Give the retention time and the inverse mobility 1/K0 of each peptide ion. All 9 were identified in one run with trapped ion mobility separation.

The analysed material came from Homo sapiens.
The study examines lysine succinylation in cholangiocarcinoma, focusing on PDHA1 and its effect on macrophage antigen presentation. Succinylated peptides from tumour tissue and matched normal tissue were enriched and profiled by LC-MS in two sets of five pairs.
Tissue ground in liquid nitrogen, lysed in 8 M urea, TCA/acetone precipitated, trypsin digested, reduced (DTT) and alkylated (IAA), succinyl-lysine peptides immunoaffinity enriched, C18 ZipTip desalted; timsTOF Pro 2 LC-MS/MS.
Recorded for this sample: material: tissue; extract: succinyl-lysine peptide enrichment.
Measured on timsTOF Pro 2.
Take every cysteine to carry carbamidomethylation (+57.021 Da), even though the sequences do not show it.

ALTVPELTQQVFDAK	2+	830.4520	52.3	1.098
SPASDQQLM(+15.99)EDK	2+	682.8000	8.7	0.963
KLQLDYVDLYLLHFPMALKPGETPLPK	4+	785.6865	57.6	1.024
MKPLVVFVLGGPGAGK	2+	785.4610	49.8	1.051
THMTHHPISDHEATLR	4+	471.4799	7.2	0.836
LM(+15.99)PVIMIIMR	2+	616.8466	55.7	0.916
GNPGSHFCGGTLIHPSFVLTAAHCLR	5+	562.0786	42.0	0.901
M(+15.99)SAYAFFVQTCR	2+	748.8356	42.5	1.014
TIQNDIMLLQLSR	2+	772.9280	51.9	1.059